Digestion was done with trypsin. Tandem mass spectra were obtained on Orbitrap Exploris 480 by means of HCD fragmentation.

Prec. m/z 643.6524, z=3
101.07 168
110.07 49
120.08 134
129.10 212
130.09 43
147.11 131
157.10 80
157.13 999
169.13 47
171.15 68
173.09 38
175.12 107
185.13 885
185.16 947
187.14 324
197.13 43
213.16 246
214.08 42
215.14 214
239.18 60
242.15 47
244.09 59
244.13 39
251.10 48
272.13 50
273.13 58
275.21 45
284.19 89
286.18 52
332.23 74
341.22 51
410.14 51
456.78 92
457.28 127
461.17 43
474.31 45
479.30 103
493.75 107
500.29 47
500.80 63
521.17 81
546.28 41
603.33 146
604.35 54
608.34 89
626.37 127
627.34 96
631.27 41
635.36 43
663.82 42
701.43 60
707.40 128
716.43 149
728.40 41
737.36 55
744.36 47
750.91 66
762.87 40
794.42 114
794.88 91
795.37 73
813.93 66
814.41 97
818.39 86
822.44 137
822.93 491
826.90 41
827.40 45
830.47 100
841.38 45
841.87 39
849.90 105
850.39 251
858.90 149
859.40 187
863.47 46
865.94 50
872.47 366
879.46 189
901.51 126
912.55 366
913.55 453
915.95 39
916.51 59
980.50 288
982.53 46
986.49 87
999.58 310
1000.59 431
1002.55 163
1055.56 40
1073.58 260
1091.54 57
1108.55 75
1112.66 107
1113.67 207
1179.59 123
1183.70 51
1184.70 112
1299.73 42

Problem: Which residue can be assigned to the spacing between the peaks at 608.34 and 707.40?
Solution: The step is 99.06; valine (V) has residue mass 99.07 and matches it.

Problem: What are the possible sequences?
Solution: VIQDFM(ox)AQTGDVEFGKK [very strong, 99%]

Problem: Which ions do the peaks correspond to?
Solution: y1 (147.11) | y2 (275.21) | y3 (332.23) | y4 (479.30) | y5 (608.34) | y6 (707.40) | y7 (822.44) | y8 (879.46) | y9 (980.50) | y10 (1108.55) | y11 (1179.59) | y12^2+ (663.82) | y13^2+ (737.36) | y15^2+ (858.90) | b2 (213.16) | b3 (341.22) | y1-H2O (129.10) | y1-NH3 (130.09) | y10-NH3 (1091.54) | y15-CH4SO^2+ (826.90) | y15-H2O^2+ (849.90) | y15-NH3^2+ (850.39) | b9-CH4SO (986.49) | a2 (185.16) | int(GDV) (272.13) | int(DFM(ox)) (410.14) | immonium Q (101.07) | immonium F (120.08) | y15-CH4SO^2+ 13C (827.40) | y15^2+ 13C (859.40)
Further peaks fit a co-eluting peptide: ALVGSSNDALSPVIEQAKK (3+), giving b2 (185.13) | b3 (284.19) | y4 (474.31) | y6 (716.43) | y8 (912.55) | y9 (999.58) | y10 (1112.66) | y11 (1183.70)